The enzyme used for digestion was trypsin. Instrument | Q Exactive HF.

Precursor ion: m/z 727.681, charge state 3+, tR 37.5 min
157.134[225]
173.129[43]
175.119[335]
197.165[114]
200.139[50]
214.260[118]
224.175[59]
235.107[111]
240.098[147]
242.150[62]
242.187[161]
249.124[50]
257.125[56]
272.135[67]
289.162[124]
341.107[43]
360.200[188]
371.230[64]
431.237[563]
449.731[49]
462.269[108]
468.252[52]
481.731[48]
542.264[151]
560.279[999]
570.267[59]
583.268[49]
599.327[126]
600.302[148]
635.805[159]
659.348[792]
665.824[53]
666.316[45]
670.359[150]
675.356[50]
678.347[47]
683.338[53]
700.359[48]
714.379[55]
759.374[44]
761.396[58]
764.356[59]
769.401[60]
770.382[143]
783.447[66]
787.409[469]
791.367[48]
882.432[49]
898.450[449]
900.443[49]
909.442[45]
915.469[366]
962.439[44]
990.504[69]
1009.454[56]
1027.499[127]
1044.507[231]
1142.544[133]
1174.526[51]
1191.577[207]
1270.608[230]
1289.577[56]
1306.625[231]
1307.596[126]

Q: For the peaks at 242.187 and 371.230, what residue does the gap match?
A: The step is 129.043; glutamate (E) has residue mass 129.043 and matches it.

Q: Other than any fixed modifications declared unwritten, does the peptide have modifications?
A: Yes, specifically oxidation on M6.

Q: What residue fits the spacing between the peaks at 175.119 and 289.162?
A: Subtraction gives 114.043, which matches the residue mass of asparagine (N) (114.043).

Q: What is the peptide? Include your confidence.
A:
1. KLENDM(ox)KDFEQQVEAANR, probability 0.99

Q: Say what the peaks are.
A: 175.119 (y1), 289.162 (y2), 360.200 (y3), 431.237 (y4), 560.279 (y5), 659.348 (y6), 787.409 (y7), 915.469 (y8), 1044.507 (y9), 1191.577 (y10), 791.367 (y13++), 242.187 (b2), 371.230 (b3), 600.302 (b5), 272.135 (y2-NH3), 542.264 (y5-H2O), 769.401 (y7-H2O), 770.382 (y7-NH3), 1289.577 (y11-NH3), 759.374 (y13-CH4SO++), 224.175 (b2-H2O), 468.252 (b4-NH3), 583.268 (b5-NH3), 683.338 (b6-CH4SO), 257.125 (internal-QQ)